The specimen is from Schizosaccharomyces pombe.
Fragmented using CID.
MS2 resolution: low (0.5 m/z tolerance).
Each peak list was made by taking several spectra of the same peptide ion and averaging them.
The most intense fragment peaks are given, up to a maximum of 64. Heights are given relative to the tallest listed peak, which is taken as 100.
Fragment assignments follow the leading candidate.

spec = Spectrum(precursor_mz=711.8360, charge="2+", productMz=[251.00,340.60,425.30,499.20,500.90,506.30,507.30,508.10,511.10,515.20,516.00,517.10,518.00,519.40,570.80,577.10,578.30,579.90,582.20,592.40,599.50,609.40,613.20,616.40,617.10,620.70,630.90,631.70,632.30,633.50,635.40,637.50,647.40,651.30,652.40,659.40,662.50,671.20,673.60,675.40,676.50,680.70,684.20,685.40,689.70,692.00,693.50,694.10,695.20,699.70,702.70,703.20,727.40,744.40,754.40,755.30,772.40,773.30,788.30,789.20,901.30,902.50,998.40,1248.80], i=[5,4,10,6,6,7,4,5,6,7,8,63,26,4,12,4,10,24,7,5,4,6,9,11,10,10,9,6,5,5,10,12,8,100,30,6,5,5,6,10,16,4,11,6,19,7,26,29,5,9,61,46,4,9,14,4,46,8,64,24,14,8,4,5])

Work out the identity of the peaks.
mz,ion
425.30,y3+ +YSR
651.30,y5+ +PE
788.30,y6+ +H
901.30,y7+ +L
579.90,y9++ +EQ
635.40,b5+
772.40,b6+ +H
998.40,b8+ +PE
570.80,y9-H2O++
754.40,b6-H2O+
744.40,a6+
702.70,p-H2O++
652.40,y5+ iso1
773.30,b6+ iso1
789.20,y6+ iso1

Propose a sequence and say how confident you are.
YTEQLHPEYSR
Posterior probability: 0.99